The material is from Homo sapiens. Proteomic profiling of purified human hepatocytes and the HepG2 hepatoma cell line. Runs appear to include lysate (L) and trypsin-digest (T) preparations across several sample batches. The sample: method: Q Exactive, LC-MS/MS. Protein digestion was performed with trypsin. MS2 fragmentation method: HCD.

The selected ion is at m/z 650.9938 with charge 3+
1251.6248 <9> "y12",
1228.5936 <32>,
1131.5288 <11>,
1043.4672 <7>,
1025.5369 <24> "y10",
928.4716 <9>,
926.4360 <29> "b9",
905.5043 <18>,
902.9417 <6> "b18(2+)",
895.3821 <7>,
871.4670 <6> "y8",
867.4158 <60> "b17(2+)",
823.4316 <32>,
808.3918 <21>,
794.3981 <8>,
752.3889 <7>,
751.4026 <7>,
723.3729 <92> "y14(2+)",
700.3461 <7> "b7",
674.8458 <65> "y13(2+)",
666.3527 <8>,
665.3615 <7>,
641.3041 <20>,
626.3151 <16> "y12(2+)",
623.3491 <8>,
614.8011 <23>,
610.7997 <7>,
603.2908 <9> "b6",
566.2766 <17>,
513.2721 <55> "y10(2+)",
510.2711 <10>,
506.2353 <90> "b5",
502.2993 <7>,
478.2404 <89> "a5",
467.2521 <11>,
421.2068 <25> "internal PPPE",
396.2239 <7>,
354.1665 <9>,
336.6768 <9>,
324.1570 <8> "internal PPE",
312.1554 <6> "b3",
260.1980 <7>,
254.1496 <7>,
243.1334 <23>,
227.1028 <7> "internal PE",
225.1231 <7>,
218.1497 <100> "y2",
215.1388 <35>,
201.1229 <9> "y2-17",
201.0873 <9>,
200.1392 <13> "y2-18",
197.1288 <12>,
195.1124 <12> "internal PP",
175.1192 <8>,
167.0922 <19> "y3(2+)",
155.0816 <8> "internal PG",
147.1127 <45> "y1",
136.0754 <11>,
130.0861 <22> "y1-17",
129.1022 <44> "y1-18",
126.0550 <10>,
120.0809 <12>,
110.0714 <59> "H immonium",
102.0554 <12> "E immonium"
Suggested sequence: [Gln->pyro-Glu]-QSLGHPPPEPGPDRVADAK
Confidence: 98%
Modified residues: cyclisation to pyroglutamate on the N-terminus | Molecular formula: C85H131N25O28 | Mass error: +0.0 ppm | Share of listed intensity explained: 68% | Backbone bonds with an ion: 9 of 18 | From protein: cAMP-dependent protein kinase type II-alpha regulatory subunit (PRKAR2A, P13861) | Protein's organism: Homo sapiens